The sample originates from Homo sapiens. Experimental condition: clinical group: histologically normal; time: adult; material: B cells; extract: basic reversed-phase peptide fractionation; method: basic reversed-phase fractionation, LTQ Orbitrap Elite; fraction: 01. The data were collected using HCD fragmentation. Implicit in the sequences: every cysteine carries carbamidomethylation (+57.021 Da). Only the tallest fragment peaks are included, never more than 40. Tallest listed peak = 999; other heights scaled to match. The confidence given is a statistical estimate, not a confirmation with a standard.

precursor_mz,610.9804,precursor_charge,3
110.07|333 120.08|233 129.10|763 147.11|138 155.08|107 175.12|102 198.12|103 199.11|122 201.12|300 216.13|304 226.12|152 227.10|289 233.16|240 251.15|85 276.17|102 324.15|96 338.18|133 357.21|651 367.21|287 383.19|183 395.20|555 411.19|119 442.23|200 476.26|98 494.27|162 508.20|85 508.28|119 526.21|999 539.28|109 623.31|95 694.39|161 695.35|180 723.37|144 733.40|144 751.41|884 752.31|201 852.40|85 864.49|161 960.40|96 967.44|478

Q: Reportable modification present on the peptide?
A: Negative.

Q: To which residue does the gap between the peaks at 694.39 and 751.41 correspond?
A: Gap: 57.02 | Match: glycine (G) | Residue mass: 57.02

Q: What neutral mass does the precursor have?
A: 1829.919 Da, obtained as 3 × (m/z − 1.00728).

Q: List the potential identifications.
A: SKPEPPSEDLGSLHPGAL
Match confidence: 0.99

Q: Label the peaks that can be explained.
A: 110.07 (imm H) | 155.08 (int. PG) | 198.12 (b2-18) | 199.11 (b2-17) | 201.12 (int. SL) | 216.13 (b2) | 226.12 (int. PGA) | 227.10 (int. PE) | 251.15 (int. LH) | 324.15 (int. PEP) | 338.18 (int. SLH) | 357.21 (y4) | 395.20 (int. GSLH) | 411.19 (int. EPPS) | 442.23 (b4) | 494.27 (y5) | 526.21 (int. PPSED) | 539.28 (b5) | 694.39 (y7) | 695.35 (y14^2+) | 723.37 (b7) | 733.40 (y8-18) | 751.41 (y8) | 864.49 (y9) | 967.44 (b9)

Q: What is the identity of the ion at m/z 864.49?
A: The ion at m/z 864.49 is y9, corresponding to the last 9 residues (LGSLHPGAL), charge 1+.

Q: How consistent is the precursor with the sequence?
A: The calculated value is m/z 610.9793, and the resulting error is +1.9 ppm.